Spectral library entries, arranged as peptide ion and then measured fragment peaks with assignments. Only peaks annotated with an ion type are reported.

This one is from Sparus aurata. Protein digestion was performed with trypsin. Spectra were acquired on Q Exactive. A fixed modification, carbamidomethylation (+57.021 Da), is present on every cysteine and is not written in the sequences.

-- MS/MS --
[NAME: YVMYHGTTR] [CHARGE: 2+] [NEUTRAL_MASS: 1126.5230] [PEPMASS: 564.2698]
104.0530 (126) "immonium M"
110.0715 (403) "immonium H"
112.0870 (46) "immonium R-NH3"
136.0754 (938) "immonium Y"
159.0760 (35) "internal-GT"
175.1185 (168) "y1"
235.1436 (999) "a2"
263.1383 (586) "b2"
286.1503 (381) "y5²⁺"
301.1290 (84) "internal-YH"
367.6811 (92) "y6²⁺"
377.2132 (53) "y3"
394.1790 (100) "b3"
432.1700 (59) "internal-MYH"
433.2013 (238) "y7²⁺"
434.2347 (519) "y4"
482.7356 (77) "y8²⁺"
571.2935 (437) "y5"
734.3553 (364) "y6"
848.3628 (37) "y7-NH3"
865.3956 (441) "y7"
Probability correct: 99%

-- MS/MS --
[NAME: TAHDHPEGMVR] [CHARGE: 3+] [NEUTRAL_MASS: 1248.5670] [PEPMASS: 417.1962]
102.0549 (134) "immonium E"
110.0711 (999) "immonium H"
112.0867 (84) "immonium R-NH3"
145.0965 (835) "a2"
158.0917 (89) "y1-NH3"
173.0913 (162) "b2"
175.1181 (475) "y1"
181.1075 (107) "internal-AH-CO"
199.1067 (322) "internal-PE-CO"
209.1023 (150) "internal-AH"
225.0971 (143) "internal-HD-CO"
227.1014 (192) "internal-PE"
253.0918 (783) "internal-HD"
257.1593 (90) "y2-NH3"
284.1226 (70) "internal-PEG"
310.1498 (98) "b3"
324.1286 (128) "internal-AHD"
335.6687 (92) "y6-H2O²⁺"
344.6742 (798) "y6²⁺"
359.8326 (180) "y9³⁺"
383.5115 (64) "y10³⁺"
390.1501 (146) "internal-HDH"
407.1652 (63) "b4-H2O"
413.2034 (117) "y7²⁺"
425.1758 (198) "b4"
461.1870 (94) "internal-AHDH"
462.2468 (907) "y4"
470.7164 (83) "y8²⁺"
534.2399 (152) "a5"
539.2457 (189) "y9²⁺"
562.2339 (125) "b5"
573.2787 (120) "y5-H2O"
574.7650 (69) "y10²⁺"
591.2889 (714) "y5"
688.3410 (756) "y6"
825.3992 (226) "y7"
940.4242 (81) "y8"
Probability correct: 99%

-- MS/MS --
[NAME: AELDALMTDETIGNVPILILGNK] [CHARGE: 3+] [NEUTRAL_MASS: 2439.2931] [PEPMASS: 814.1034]
172.0704 (67) "internal-GN"
173.0908 (135) "a2"
183.1478 (204) "internal-PI-CO"
187.0699 (37) "internal-DA"
187.1427 (56) "internal-TI-CO"
199.1792 (41) "internal-IL-CO"
201.0854 (241) "b2"
201.1217 (36) "internal-LD-CO"
211.1425 (157) "internal-PI"
215.1376 (47) "internal-TI"
217.0801 (43) "internal-TD"
227.1735 (44) "internal-IL"
229.1165 (62) "internal-LD"
245.0746 (36) "internal-DE"
261.1535 (40) "y2"
271.1369 (39) "internal-GNV"
285.1534 (44) "internal-IGN"
300.1527 (113) "internal-LDA"
314.1685 (66) "b3"
318.1747 (137) "y3"
324.2256 (211) "internal-PIL"
328.1113 (45) "internal-TDE-H2O"
346.1218 (50) "internal-TDE"
358.1574 (33) "internal-ELD"
411.1844 (48) "b4-H2O"
429.1944 (87) "b4"
431.2579 (294) "y4"
434.2836 (149) "y8²⁺"
437.3088 (142) "internal-PILI"
500.2315 (119) "b5"
544.3412 (157) "y5"
550.3922 (53) "internal-PILIL"
585.3206 (38) "a6"
613.3193 (104) "b6"
657.4243 (225) "y6"
744.3585 (55) "b7"
770.5066 (63) "y7"
850.5342 (36) "y8-NH3"
867.5592 (999) "y8"
966.6265 (61) "y9"
1080.6687 (75) "y10"
1089.4646 (32) "b10"
1120.6689 (47) "y11-NH3"
1137.6903 (244) "y11"
1172.5061 (87) "b11-H2O"
1190.5154 (47) "b11"
1250.7722 (40) "y12"
Probability correct: 99%

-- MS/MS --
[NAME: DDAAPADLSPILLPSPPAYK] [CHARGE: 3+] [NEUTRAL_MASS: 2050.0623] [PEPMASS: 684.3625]
141.1017 (101) "internal-AP-CO"
147.1122 (125) "y1"
157.0967 (113) "internal-SP-CO"
167.0810 (54) "internal-SP-H2O"
169.0966 (118) "internal-AP"
183.1487 (132) "internal-PI-CO"
185.0915 (140) "internal-SP"
201.1227 (105) "internal-LS"
203.0655 (118) "a2"
211.1432 (154) "internal-PI"
231.0604 (581) "b2"
266.1489 (92) "internal-PPA"
274.1025 (164) "a3"
284.1231 (432) "internal-PAD"
302.0972 (863) "b3"
324.2270 (112) "internal-PIL"
373.1339 (169) "b4"
380.2038 (196) "y7²⁺"
397.2066 (122) "internal-PADL"
429.2107 (79) "internal-PPAY"
478.2645 (120) "y4"
484.2387 (232) "internal-PADLS"
575.3168 (999) "y5"
581.2906 (67) "internal-PADLSP"
613.2961 (66) "internal-PSPPAY"
662.3482 (169) "y6"
741.3898 (61) "y7-H2O"
759.4007 (988) "y7"
856.3647 (77) "b9"
872.4844 (204) "y8"
985.5662 (75) "y9"
1195.7052 (194) "y11"
1282.7434 (55) "y12"
1283.7406 (61) "y12 iso1"
Probability correct: 99%